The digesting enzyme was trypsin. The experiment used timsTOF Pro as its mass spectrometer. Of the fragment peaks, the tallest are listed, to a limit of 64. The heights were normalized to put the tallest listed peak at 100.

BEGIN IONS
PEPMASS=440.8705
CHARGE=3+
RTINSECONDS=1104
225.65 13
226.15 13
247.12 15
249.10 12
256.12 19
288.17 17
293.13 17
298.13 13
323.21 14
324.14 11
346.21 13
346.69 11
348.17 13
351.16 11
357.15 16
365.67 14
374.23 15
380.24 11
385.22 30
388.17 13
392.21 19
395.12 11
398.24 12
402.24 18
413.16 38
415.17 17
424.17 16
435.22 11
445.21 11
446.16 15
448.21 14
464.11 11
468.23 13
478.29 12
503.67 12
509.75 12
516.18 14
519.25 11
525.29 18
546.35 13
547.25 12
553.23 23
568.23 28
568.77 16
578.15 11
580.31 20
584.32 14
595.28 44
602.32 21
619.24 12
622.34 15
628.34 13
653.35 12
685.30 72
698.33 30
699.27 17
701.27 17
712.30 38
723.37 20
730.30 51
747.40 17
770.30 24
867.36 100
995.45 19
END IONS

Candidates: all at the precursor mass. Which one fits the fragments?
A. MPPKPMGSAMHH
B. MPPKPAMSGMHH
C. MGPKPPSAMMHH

Choice B, MPPKPAMSGMHH.

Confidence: high, 99%
Peak identities:
  293.13 y2 +HH
  424.17 y3 +M
  568.23 y5 +SG
  699.27 y6 +M
  770.30 y7 +A
  867.36 y8 +P
  995.45 y9 +K
  595.28 y11^2 +PP
  622.34 b6
  323.21 internal-PPK
  413.16 internal-SGMH